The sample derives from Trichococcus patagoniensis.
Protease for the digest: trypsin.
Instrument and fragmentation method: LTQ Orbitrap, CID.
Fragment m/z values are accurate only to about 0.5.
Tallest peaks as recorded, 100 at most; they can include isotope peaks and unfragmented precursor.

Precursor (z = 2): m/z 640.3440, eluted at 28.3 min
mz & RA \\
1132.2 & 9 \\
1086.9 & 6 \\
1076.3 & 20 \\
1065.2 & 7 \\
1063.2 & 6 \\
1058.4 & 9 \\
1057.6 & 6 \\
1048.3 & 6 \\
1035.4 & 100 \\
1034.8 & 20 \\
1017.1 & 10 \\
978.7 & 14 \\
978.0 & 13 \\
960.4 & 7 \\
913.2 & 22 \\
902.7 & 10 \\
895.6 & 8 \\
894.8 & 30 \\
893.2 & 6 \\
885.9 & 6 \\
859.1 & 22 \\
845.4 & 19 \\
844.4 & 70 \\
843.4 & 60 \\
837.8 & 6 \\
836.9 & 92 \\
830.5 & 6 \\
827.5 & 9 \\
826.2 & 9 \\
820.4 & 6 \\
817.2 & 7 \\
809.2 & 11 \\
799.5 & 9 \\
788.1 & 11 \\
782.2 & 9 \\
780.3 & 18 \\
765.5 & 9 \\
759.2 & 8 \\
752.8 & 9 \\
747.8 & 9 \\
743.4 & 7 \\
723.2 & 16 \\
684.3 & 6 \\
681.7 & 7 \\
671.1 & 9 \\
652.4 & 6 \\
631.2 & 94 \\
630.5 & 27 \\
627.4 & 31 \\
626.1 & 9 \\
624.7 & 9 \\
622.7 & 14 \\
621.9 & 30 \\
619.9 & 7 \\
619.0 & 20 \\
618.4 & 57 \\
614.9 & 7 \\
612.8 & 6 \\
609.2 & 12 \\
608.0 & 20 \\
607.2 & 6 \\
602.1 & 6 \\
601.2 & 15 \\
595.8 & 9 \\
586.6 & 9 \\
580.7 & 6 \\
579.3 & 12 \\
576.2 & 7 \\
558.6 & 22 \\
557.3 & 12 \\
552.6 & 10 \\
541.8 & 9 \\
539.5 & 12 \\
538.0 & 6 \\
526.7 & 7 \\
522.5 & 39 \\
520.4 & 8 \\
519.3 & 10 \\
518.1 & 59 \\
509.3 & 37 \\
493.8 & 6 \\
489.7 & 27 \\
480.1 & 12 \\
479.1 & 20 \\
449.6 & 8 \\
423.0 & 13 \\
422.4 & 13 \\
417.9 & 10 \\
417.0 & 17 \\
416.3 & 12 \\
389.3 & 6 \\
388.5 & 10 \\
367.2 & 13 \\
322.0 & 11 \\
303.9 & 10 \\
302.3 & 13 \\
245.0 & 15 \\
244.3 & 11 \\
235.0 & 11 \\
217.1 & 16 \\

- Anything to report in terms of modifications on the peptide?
  No, none to report.

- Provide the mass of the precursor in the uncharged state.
  By the relation M = (m/z − 1.00728) × 2, M is 1278.673 Da.

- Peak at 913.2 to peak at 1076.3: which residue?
  The step is 163.1; tyrosine (Y) has residue mass 163.1 and matches it.

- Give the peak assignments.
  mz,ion
367.2,y(3)+ +YGK
579.3,y(5)+ +VL
723.2,y(7)+ +SG
780.3,y(8)+ +G
489.7,y(10)++ +PT
1035.4,y(11)+ +G
518.1,y(11)++
245.0,b(2)+ +ML
557.3,b(6)+
913.2,b(10)+
1076.3,b(11)+ +Y
960.4,y(10)-H2O+
509.3,y(11)-H2O++
626.1,b(7)-H2O+
782.2,b(9)-H2O+
1058.4,b(11)-H2O+
217.1,a(2)+
1048.3,a(11)+
631.2,parent-H2O++

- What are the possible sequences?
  {"MLGPTGSGVLYGK": "secure"}

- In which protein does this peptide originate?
  cysteine desulfurase (C8U37_1128, A0A2T5IIS8), residues 226 to 238.